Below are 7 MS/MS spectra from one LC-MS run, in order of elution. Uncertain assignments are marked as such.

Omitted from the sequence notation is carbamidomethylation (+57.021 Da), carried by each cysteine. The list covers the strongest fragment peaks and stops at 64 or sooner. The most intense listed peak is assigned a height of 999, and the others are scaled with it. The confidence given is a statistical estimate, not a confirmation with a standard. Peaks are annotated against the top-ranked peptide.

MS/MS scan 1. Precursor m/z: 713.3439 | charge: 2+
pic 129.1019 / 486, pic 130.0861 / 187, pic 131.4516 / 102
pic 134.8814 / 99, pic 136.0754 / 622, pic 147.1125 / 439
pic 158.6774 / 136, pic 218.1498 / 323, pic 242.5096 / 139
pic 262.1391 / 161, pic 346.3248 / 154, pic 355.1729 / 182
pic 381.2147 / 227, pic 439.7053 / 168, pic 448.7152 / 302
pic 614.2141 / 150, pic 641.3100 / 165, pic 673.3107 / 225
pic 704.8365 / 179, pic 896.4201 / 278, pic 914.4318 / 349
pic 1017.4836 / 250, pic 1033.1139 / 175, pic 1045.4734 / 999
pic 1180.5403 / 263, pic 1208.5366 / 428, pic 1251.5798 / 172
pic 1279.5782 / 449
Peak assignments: y1 (147.1125), y2 (218.1498), y3 (381.2147), b3 (355.1729), b9 (914.4318), b10 (1045.4734), b11 (1208.5366), b12 (1279.5782), y1-H2O (129.1019), y1-NH3 (130.0861), b9-H2O (896.4201), b9-H2O^2 (448.7152), a10 (1017.4836), a11 (1180.5403), a12 (1251.5798), precursor-NH3^2 (704.8365), Imm-Y (136.0754)
Likeliest peptide: (+26.02)-RGDIGNTSSMYAK (prob. 25%); else something unlisted (prob. 75%)

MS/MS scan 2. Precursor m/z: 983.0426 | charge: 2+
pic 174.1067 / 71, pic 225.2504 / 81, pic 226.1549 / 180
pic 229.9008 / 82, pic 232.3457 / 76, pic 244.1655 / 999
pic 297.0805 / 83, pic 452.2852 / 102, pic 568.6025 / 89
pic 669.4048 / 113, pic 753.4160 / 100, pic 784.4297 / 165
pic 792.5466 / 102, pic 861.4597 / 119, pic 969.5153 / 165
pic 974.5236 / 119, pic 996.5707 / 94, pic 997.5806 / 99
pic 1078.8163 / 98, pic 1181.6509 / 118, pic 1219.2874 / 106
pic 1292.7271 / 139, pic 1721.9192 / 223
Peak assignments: y2 (244.1655), y9 (996.5707), y11 (1181.6509), b6 (669.4048), b7 (784.4297), b9 (969.5153), b12 (1292.7271), b16 (1721.9192), b16^2 (861.4597), y2-H2O (226.1549), precursor-NH3^2 (974.5236), internal-QPIL (452.2852), y9+i (997.5806)
Likeliest peptide: KKGNQLN(+0.98)GQPILQVSDPK (prob. 90%)

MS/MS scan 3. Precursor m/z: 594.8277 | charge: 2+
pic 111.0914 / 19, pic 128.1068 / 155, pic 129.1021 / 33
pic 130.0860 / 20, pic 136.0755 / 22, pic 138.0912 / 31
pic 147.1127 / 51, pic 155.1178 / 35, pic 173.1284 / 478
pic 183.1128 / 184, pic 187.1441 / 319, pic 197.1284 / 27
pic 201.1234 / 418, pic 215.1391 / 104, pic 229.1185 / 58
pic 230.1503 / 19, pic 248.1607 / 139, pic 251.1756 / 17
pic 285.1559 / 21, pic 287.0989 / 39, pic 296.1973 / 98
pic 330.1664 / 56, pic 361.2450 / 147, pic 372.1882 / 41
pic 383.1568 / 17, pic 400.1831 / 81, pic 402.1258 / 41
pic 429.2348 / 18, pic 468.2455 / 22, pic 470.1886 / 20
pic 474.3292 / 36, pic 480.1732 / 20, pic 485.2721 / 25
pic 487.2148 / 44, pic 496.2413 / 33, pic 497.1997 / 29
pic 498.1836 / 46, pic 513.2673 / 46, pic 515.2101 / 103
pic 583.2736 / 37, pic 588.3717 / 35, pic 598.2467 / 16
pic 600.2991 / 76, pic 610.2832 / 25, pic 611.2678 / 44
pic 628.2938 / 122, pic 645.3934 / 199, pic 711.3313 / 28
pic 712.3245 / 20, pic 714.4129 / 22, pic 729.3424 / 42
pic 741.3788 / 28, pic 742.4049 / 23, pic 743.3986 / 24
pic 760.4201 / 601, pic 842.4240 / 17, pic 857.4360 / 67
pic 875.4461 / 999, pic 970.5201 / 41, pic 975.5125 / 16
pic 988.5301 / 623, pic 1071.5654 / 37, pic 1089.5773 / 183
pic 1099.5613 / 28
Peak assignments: y1 (147.1127), y2 (248.1607), y3 (361.2450), y4 (474.3292), y5 (588.3717), y6 (645.3934), y7 (760.4201), y8 (875.4461), y9 (988.5301), y10 (1089.5773), b2 (201.1234), b4 (429.2348), y1-H2O (129.1021), y1-NH3 (130.0860), y2-H2O (230.1503), y7-H2O (742.4049), y7-NH3 (743.3986), y8-H2O (857.4360), y9-H2O (970.5201), y10-H2O (1071.5654), b2-H2O (183.1128), b3-H2O (296.1973), b6-H2O (583.2736), a2 (173.1284), internal-TL-CO (187.1441), internal-TL-H2O (197.1284), internal-TL (215.1391), internal-LD (229.1185), internal-GNI (285.1559), internal-N(+0.98)GN (287.0989), internal-TLD (330.1664), internal-N(+0.98)GNI (400.1831), internal-DN(+0.98)GN (402.1258)
Likeliest peptide: VTLDN(+0.98)GNIITK (prob. 99%)

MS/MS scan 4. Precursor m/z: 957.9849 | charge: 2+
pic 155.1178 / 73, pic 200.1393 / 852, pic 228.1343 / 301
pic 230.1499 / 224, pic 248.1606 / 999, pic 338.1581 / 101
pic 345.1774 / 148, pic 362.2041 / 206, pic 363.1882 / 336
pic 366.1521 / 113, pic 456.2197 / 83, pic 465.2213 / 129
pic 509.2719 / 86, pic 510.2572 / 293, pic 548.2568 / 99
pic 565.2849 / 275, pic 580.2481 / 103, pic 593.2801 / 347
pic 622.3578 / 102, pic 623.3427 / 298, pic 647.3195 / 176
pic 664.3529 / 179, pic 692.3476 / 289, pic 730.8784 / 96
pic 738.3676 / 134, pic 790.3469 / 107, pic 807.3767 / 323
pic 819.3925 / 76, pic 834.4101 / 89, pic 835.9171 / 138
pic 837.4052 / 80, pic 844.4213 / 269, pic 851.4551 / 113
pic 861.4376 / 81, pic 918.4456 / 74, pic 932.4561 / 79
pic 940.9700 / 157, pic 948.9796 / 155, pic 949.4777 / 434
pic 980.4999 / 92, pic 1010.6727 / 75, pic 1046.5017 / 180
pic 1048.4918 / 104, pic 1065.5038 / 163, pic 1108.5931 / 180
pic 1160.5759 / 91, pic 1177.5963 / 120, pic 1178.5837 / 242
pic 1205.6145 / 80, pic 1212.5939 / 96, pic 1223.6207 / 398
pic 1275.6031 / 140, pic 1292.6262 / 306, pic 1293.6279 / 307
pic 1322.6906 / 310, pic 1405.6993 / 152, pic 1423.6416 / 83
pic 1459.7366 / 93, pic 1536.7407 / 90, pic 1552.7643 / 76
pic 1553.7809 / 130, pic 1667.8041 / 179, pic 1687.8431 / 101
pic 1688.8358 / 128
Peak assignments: y2 (248.1606), y3 (363.1882), y4 (510.2572), y5 (623.3427), y6 (738.3676), y7 (851.4551), y8 (980.4999), y9 (1108.5931), y10 (1223.6207), y11 (1322.6906), y12 (1459.7366), y15 (1687.8431), y15^2 (844.4213), b2 (228.1343), b5 (456.2197), b6 (593.2801), b7 (692.3476), b8 (807.3767), b11 (1177.5963), b12 (1292.6262), b13 (1405.6993), b14 (1552.7643), b15 (1667.8041), b15^2 (834.4101), y2-H2O (230.1499), y3-H2O (345.1774), y10-H2O (1205.6145), y15-NH3^2 (835.9171), b8-NH3 (790.3469), b9-NH3 (918.4456), b10-H2O (1046.5017), b11-NH3 (1160.5759), b12-NH3 (1275.6031), a2 (200.1393), a6 (565.2849), a7 (664.3529), precursor-H2O^2 (948.9796), precursor-NH3^2 (949.4777), internal-GGNH (366.1521), b12+i (1293.6279), b14+i (1553.7809), y15+i (1688.8358)
Likeliest peptide: NIGGNHVDKELDLFN(+0.98)TK (prob. 99%)

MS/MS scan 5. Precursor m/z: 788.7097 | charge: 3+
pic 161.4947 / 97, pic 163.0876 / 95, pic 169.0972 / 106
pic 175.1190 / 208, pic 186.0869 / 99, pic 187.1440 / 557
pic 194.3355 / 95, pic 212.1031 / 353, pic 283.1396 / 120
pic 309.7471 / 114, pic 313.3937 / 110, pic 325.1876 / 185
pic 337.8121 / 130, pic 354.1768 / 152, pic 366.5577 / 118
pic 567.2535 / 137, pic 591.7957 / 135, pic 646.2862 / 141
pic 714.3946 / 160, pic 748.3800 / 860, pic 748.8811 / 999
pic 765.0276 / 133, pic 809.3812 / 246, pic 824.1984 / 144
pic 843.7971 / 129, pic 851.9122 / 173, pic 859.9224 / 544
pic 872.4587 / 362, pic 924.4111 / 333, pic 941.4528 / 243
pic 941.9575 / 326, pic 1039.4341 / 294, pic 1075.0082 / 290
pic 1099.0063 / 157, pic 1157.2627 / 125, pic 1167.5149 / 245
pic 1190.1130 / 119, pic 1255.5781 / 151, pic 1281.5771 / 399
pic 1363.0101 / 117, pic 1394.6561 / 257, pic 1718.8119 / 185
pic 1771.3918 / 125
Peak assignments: y1 (175.1190), y4 (567.2535), y6 (809.3812), y7 (924.4111), y8 (1039.4341), y9 (1167.5149), y10 (1281.5771), y11 (1394.6561), y14^2 (859.9224), y15^2 (941.4528), y19^3 (765.0276), b2 (169.0972), b3 (283.1396), b4 (354.1768), b6 (646.2862), internal-PNI (325.1876), y15^2+i (941.9575)
Likeliest peptide: APNAEYPNIINKN(+0.98)DIENYDR (prob. 98%)

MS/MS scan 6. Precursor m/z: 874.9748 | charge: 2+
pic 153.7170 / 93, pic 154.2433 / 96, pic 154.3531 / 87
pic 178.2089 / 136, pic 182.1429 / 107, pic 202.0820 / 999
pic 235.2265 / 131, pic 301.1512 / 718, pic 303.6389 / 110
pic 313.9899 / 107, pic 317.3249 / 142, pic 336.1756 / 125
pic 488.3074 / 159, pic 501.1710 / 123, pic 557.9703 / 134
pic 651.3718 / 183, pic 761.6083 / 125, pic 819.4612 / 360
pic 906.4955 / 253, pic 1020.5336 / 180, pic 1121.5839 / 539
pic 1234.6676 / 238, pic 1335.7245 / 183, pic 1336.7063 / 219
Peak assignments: y4 (488.3074), y5 (651.3718), y7 (819.4612), y8 (906.4955), y9 (1020.5336), y10 (1121.5839), y11 (1234.6676), y12 (1335.7245), b2 (202.0820), b3 (301.1512)
Likeliest peptide: SNVLTITNSPAYVELK (prob. 99%)

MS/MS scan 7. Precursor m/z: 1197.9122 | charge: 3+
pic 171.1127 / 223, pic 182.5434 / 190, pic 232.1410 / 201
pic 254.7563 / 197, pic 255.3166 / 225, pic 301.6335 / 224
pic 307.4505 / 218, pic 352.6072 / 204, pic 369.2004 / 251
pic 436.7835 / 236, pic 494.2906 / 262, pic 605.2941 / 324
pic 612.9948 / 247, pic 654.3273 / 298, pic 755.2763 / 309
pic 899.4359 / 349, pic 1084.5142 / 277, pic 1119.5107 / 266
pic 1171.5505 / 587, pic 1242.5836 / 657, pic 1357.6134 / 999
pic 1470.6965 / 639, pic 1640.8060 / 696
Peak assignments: y2 (232.1410), y3 (369.2004), y9 (899.4359), y11 (1084.5142), y12 (1171.5505), y13 (1242.5836), y14 (1357.6134), y15 (1470.6965), y17 (1640.8060), b2 (171.1127)
Likeliest peptide: AVTGWLNLESGSSPYQM(+15.99)LGLIDASANSTEGGVHGR selected as M+1 (prob. 45%); else AVTGW(+15.99)LNLESGSSPYQMLGLIDASANSTEGGVHGR selected as M+1 (prob. 40%); else something unlisted (prob. 15%)
The site of the modification is ambiguous.

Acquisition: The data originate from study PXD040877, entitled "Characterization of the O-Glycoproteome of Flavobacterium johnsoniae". organism=Flavobacterium johnsoniae UW101. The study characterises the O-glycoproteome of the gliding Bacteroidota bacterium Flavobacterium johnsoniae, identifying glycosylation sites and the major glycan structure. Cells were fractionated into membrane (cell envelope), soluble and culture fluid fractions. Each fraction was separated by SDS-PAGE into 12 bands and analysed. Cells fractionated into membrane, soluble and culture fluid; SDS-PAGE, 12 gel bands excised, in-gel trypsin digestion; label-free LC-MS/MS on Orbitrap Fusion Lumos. Sample details: strain: UW101; extract: SDS-PAGE gel bands, trypsin digest. Digested with trypsin. The peptides were measured on Orbitrap Fusion Lumos.